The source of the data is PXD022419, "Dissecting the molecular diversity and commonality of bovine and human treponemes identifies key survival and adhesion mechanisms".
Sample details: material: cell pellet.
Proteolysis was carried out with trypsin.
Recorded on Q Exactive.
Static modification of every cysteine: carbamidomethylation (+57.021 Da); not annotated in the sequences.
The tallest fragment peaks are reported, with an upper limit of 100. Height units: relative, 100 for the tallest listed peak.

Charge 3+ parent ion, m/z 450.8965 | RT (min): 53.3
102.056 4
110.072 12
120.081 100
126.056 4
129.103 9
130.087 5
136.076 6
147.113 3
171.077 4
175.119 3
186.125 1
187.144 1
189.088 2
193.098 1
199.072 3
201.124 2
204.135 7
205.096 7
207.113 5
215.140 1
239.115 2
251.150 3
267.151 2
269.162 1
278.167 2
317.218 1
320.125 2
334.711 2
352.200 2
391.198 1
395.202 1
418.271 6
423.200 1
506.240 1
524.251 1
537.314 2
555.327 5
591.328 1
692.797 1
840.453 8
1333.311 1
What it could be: {"ESFFGDLHTLGK": "99%"}
Chemical formula: C62H91N15O19
Monoisotopic mass: 1349.6616 Da
Mass error: +4.5 ppm
Explained intensity: 85%
Bonds covered: 7 of 11
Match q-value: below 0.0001
Source protein: CoA-acylating methylmalonate-semialdehyde dehydrogenase (iolA, A0A0B7GY41)
Peak assignments:
ion	m/z
a1	102.056
imm(H)	110.072
imm(F)	120.081
y1-H2O	129.103
y1-NH3	130.087
y1	147.113
y2-H2O	186.125
TL-CO internal	187.144
a2	189.088
b2-H2O	199.072
y4-NH3²⁺	201.124
y2	204.135
FG internal	205.096
TL internal	215.140
HT internal	239.115
LH internal	251.150
y5-H2O²⁺	269.162
y5²⁺	278.167
y3	317.218
FGD internal	320.125
y6²⁺	334.711
LHT internal	352.200
y4	418.271
GDLH internal	423.200
y5-H2O	537.314
y5	555.327
y8	840.453